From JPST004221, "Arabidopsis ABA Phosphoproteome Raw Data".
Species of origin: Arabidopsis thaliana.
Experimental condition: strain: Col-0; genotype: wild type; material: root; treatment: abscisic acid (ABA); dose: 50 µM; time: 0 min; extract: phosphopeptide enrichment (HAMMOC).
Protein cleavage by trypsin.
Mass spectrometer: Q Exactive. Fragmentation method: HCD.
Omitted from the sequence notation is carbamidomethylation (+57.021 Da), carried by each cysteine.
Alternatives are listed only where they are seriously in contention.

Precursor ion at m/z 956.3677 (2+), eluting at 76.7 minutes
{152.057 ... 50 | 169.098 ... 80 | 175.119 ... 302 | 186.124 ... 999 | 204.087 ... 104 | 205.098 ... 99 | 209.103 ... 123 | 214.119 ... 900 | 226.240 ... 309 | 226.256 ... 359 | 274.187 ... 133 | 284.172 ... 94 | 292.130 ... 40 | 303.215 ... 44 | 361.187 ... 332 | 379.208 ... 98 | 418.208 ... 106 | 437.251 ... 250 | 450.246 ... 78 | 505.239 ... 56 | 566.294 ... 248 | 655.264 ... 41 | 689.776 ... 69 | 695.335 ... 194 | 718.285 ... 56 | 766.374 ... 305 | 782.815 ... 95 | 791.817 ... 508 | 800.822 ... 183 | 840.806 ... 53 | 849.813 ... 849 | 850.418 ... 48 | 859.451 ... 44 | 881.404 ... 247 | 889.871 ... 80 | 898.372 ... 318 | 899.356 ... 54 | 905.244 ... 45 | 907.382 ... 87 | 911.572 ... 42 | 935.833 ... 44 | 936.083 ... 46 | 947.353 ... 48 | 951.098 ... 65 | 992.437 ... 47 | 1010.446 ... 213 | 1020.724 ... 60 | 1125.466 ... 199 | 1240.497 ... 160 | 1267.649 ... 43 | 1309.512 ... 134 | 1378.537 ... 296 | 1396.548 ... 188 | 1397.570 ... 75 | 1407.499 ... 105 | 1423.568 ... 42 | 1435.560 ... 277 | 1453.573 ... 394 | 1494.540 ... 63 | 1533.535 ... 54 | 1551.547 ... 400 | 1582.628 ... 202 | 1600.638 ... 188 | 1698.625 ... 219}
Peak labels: 175.119 y1 +R, 274.187 y2 +V, 437.251 y3 +Y, 566.294 y4 +E, 695.335 y5 +E, 766.374 y6 +A, 881.404 y7 +D, 1010.446 y8 +E, 1125.466 y9 +D, 1240.497 y10 +D, 1407.499 y11 +S[Phospho], 1494.540 y12 +S, 1551.547 y13 +G, 1698.625 y14 +F, 849.813 y14^2, 899.356 y15^2 +V, 214.119 b2 +NV, 361.187 b3 +F, 418.208 b4 +G, 505.239 b5 +S, 992.437 y8-H2O, 1309.512 y11-H3PO4, 655.264 y11-H3PO4^2, 1396.548 y12-H3PO4, 1453.573 y13-H3PO4, 1533.535 y13-H2O, 1600.638 y14-H3PO4, 800.822 y14-H3PO4^2, 840.806 y14-H2O^2, 186.124 a2, 907.382 precursor-H3PO4^2, 947.353 precursor-H2O^2, 205.098 int FG, 292.130 int FGS
Proposed peptide: NVFGSS[Phospho]DDEDAEEYVR (confidence 99%)
Modified residues: phosphorylation on S6
Calculated monoisotopic mass: 1910.7207 Da
Intensity explained: 68%
Bond coverage: 15 of 15
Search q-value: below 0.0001
Measured neutral mass: 1910.721 Da
Order taken from the database: none